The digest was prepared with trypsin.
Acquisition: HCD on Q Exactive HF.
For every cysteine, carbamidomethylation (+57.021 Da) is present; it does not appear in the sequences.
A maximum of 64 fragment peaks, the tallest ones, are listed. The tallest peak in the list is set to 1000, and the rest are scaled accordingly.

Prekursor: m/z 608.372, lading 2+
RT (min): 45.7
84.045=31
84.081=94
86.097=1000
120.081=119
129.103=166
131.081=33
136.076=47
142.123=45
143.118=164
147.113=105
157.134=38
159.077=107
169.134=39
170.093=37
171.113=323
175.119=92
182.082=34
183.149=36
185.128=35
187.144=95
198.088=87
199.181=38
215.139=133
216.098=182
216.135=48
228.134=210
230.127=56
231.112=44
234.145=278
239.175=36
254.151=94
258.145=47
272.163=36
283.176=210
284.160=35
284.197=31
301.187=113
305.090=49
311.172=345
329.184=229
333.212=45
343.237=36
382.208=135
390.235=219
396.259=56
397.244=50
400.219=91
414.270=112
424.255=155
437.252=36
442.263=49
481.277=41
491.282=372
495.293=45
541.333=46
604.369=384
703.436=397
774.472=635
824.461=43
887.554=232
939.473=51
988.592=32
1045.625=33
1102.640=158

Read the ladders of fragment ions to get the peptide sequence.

Precursor m/z 608.372 at 2+ works out to 1214.729 Da neutral mass.

Starting from water plus a proton (19.018), the y series reads from the C-terminus:
y1 147.113: +128.095 = K
y2 234.145: +87.032 = S
y3 333.212: +99.067 = V
y4 390.235: +57.023 = G
y5 491.282: +101.047 = T
y6 604.369: +113.087 = L/I
y7 703.436: +99.067 = V
y8 774.472: +71.036 = A
y9 887.554: +113.082 = L/I
y10 988.592: +101.038 = T
y11 1045.625: +57.033 = G
y12 1102.640: +57.015 = G
Subtracting the last y ion from MH+: 113.10 = L/I

From a start of one proton (1.007), the b ions read from the N-terminal end:
b2 171.113: +170.106 = a gap (could be A + V, or G + L/I, in either order)
b3 228.134: +57.021 = G
b4 329.184: +101.050 = T
b5 442.263: +113.079 = L/I

It matches LGGTLAVLTGVSK, which is 1214.723 Da by calculation. The ladders do not distinguish L from I.

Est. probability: 0.99
Marked peaks:
ion	m/z
Imm-K-NH3	84.081
Imm-L/I	86.097
y1-H2O	129.103
int GT-CO	131.081
a2	143.118
y1	147.113
int LA-CO	157.134
int GT	159.077
b2	171.113
int LA	185.128
int TL-CO	187.144
int GGT-H2O	198.088
int TL	215.139
int GGT	216.098
y2-H2O	216.135
b3	228.134
y2	234.145
int GTL-H2O	254.151
int TGV	258.145
int GTL	272.163
int LAV	284.197
a4	301.187
b4-H2O	311.172
b4	329.184
y3	333.212
y4	390.235
a5	414.270
b5-H2O	424.255
b5	442.263
y5	491.282
b6-H2O	495.293
y6	604.369
y7	703.436
y8	774.472
y9	887.554
y10	988.592
y11	1045.625
y12	1102.640